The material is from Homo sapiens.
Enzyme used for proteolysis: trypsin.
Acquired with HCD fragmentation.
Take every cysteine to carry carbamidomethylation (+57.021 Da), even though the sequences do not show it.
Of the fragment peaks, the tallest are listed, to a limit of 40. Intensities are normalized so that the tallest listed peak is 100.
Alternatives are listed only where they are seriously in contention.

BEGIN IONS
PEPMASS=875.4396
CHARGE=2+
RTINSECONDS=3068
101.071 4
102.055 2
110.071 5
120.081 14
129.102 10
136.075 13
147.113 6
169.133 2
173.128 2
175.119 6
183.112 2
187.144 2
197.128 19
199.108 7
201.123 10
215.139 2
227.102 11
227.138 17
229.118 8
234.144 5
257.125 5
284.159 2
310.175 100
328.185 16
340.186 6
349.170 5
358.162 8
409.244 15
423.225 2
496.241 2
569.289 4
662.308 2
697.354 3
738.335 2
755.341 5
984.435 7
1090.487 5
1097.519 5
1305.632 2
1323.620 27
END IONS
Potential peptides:
1. [Acetyl]-ALTVPELTQQMFDSK (0.99)
PTMs: acetylation on the N-terminus; Precursor error: -0.5 ppm; Bond coverage: 10 of 14; Residues the ladder does not order: A1-L2, P5-E6, T8-Q9, Q10-M11
Fragment matches:
* 101.071 = immonium Q
* 102.055 = immonium E
* 120.081 = immonium F
* 129.102 = y1-H2O
* 147.113 = y1
* 169.133 = VP-CO internal
* 173.128 = TV-CO internal
* 183.112 = TV-H2O internal
* 187.144 = LT-CO internal
* 197.128 = VP internal
* 199.108 = PE-CO internal
* 201.123 = TV internal
* 215.139 = LT internal
* 227.102 = PE internal
* 227.138 = b2
* 234.144 = y2
* 257.125 = QQ internal
* 310.175 = b3-H2O
* 328.185 = b3
* 340.186 = PEL internal
* 349.170 = y3
* 409.244 = b4-H2O
* 496.241 = y4
* 569.289 = PELTQ internal
* 662.308 = y11++
* 755.341 = y6
* 984.435 = y8
* 1097.519 = y9
* 1323.620 = y11